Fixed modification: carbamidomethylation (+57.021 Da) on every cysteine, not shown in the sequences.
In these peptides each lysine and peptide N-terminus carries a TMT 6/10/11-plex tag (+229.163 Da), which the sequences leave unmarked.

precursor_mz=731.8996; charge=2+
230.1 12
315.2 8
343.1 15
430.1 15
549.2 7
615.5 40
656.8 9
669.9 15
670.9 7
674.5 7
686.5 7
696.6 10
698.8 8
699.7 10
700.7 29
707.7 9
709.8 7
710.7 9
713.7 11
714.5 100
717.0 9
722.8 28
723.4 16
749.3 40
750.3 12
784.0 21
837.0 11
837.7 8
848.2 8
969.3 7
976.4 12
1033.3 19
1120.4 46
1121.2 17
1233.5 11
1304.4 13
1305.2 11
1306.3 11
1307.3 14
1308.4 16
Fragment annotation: a1 315.2, b1 343.1, b2 430.1, b5 615.5, a6 686.5, b6 714.5, p-H2O++ 722.8, y7 749.3, y7 isotope 750.3, y8 848.2, b9 969.3, y10 976.4, y11 1033.3, y12 1120.4, y12 isotope 1121.2
Peptide call: LSGGAVPSASMTR
How sure: 0.99
Also possible: n/a
Mods: only the fixed ones; Formula: C58[13C]4H108N17[15N]O20S; Monoisotopic mass: 1461.7813 Da; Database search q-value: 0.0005; Measured neutral mass: 1461.785 Da; Order not shown by the fragments: G4-A5, P7-A9, S10-R13

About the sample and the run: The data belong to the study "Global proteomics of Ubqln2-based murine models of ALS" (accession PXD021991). Organisms in this study: Homo sapiens and Mus musculus. Conditions of this sample: material: hippocampus; tmt channels: Ubqln2 knockout and wild type littermates mixed; method: TMT10-plex SPS-MS3, Orbitrap Fusion; fraction: 8. Proteins were subjected to digestion with trypsin. Note that fragmentation was by CID. Fragment masses are of low resolution, good to about 0.5 m/z.